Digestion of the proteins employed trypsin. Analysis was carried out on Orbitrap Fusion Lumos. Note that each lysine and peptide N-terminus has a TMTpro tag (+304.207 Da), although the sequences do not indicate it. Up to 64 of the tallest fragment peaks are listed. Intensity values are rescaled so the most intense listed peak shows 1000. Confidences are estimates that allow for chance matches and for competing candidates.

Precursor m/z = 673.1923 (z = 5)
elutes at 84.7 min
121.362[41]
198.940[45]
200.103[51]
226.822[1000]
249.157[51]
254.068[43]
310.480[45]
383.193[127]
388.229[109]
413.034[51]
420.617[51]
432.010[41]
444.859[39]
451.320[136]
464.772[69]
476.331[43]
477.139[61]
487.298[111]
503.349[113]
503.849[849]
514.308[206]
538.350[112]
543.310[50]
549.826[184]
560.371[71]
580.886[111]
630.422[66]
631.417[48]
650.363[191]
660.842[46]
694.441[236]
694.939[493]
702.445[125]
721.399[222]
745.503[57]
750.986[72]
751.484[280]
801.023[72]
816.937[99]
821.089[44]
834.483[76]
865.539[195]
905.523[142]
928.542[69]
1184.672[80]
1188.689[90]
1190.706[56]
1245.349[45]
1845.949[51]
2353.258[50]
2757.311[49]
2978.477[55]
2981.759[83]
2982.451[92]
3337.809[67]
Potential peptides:
#1 GVLKPGVELVEPTSGNTGIALAYVAAAR (0.90)
Modifications: only the fixed ones; Elemental formula: C139[13C]14H255N35[15N]4O44; Calculated mass: 3360.9266 Da; Precursor mass error: -0.4 ppm; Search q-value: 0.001; Stretches of unproven order: G1-K4, P5-G6, P12-I19, A25-R28
Explained peaks:
121.362[41] "none"
198.940[45] "none"
200.103[51] "none"
226.822[1000] "none"
249.157[51] "none"
254.068[43] "none"
310.480[45] "none"
383.193[127] "internal PGVE"
388.229[109] "y4"
413.034[51] "none"
420.617[51] "none"
432.010[41] "none"
444.859[39] "none"
451.320[136] "none"
464.772[69] "none"
476.331[43] "none"
477.139[61] "none"
487.298[111] "y5"
503.349[113] "none"
503.849[849] "b4²⁺"
514.308[206] "none"
538.350[112] "none"
543.310[50] "none"
549.826[184] "none"
560.371[71] "none"
580.886[111] "b6²⁺"
630.422[66] "b7²⁺"
631.417[48] "none"
650.363[191] "y6"
660.842[46] "none"
694.441[236] "none"
694.939[493] "b8²⁺"
702.445[125] "none"
721.399[222] "y7"
745.503[57] "none"
750.986[72] "none"
751.484[280] "b9²⁺"
801.023[72] "b10²⁺"
816.937[99] "y17²⁺"
821.089[44] "none"
834.483[76] "y8"
865.539[195] "b11²⁺"
905.523[142] "y9"
928.542[69] "none"
1184.672[80] "none"
1188.689[90] "none"
1190.706[56] "none"
1245.349[45] "none"
1845.949[51] "none"
2353.258[50] "none"
2757.311[49] "none"
2978.477[55] "none"
2981.759[83] "none"
2982.451[92] "none"
3337.809[67] "none"